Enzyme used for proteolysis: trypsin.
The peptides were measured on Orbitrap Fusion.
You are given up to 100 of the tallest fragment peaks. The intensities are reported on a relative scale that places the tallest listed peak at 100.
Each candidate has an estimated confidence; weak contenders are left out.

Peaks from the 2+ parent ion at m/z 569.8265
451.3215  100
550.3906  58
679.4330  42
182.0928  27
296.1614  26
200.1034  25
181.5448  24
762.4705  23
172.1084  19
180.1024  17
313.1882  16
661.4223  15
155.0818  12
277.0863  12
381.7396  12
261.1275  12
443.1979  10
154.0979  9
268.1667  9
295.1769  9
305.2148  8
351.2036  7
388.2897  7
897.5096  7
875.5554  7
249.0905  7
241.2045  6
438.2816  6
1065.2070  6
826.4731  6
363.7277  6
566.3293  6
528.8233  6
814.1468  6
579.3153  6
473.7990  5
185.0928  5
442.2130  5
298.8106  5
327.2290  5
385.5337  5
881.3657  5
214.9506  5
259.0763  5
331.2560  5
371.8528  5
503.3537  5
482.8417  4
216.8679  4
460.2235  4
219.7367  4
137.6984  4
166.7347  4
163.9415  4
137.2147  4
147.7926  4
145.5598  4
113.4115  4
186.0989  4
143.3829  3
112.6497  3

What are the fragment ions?
m/z 451.32: y1
m/z 550.39: y2
m/z 679.43: y3
m/z 826.47: y4
m/z 200.10: b2
m/z 313.19: b3
m/z 460.22: b4
m/z 661.42: y3-H2O
m/z 762.47: y4-CH4SO
m/z 875.56: y5-CH4SO
m/z 182.09: b2-H2O
m/z 295.18: b3-H2O
m/z 296.16: b3-NH3
m/z 442.21: b4-H2O
m/z 443.20: b4-NH3
m/z 172.11: a2
m/z 249.09: internal M(ox)E-CO
m/z 259.08: internal M(ox)E-H2O
m/z 261.13: internal LM(ox)
m/z 277.09: internal M(ox)E
m/z 305.21: intact tag

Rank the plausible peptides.
QALM(ox)EVK(tmtpro)
Probability: 0.99
Other possibilities: none